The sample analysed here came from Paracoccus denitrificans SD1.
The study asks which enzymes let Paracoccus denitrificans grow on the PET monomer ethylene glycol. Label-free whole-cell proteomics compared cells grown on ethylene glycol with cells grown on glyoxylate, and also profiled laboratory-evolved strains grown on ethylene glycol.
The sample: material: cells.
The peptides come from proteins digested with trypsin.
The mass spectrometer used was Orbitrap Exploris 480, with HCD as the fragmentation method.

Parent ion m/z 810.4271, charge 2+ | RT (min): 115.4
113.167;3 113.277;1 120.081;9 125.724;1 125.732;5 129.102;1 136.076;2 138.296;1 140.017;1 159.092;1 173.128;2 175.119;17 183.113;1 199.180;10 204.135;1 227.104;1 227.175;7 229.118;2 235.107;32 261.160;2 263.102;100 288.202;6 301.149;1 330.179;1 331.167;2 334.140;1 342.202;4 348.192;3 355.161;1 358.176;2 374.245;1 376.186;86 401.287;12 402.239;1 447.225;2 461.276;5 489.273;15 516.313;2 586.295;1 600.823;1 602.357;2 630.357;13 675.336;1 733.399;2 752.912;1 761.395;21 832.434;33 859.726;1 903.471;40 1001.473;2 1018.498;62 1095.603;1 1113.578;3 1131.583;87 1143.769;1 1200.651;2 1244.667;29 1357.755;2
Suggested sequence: DFLILDAAMNDLIR
Probability correct: 99%
Chemical formula: C72H118N18O22S | Theoretical neutral mass: 1618.8389 Da | Intensity explained: 93% | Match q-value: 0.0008 | From protein: Diaminopimelate decarboxylase (lysA, A1B3L8) | Residues: 301-314 | Protein's organism: Paracoccus denitrificans | Order not shown by the fragments: none
Interpreted peaks: immonium F at 120.081; y1 at 175.119; int(LI-CO) at 199.180; int(LI) at 227.175; int(LD) at 229.118; a2 at 235.107; int(FL) at 261.160; b2 at 263.102; y2 at 288.202; int(ILD) at 342.202; a3 at 348.192; b3-H2O at 358.176; int(FLI) at 374.245; b3 at 376.186; y3 at 401.287; a4 at 461.276; b4 at 489.273; y4 at 516.313; b5 at 602.357; y5 at 630.357; y13^2 at 752.912; y6 at 761.395; y7 at 832.434; y8 at 903.471; y9-NH3 at 1001.473; y9 at 1018.498; y10-H2O at 1113.578; y10 at 1131.583; y11 at 1244.667; y12 at 1357.755